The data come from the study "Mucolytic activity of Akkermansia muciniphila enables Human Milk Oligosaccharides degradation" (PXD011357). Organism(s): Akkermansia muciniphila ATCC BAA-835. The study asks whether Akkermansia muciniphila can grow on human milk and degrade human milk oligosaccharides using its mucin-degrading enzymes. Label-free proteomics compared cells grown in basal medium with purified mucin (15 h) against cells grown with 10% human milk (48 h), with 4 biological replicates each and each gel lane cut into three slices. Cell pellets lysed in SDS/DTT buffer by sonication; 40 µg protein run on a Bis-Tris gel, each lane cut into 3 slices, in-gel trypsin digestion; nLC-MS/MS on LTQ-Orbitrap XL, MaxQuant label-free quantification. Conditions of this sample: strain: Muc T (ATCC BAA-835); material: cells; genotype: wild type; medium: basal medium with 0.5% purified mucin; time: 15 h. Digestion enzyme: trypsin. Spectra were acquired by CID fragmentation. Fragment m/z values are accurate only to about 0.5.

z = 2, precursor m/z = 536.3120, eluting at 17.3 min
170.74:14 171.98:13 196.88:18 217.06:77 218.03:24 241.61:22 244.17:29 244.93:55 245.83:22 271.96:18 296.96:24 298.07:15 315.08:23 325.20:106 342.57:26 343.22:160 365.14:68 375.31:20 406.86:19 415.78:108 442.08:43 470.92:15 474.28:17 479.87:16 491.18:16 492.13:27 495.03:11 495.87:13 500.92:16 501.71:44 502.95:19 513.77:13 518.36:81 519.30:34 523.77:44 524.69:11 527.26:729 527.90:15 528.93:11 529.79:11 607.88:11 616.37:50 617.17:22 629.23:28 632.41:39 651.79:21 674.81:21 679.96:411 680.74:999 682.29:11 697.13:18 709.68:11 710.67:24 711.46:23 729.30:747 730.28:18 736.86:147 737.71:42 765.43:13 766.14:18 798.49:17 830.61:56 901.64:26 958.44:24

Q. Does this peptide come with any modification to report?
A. Negative.

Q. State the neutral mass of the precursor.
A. 1070.609 Da, where the mass equals 2 times (m/z − 1.00728).

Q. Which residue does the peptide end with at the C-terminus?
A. That is arginine (R).

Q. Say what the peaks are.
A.
632.41  y6
729.30  y7
830.61  y8
415.78  y8++
901.64  y9
958.44  y10
343.22  b4
325.20  b4-H2O
527.26  prec-H2O++
730.28  y7 isotope

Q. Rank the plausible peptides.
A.
#1 LGATPGTVTVR (prob. 99%)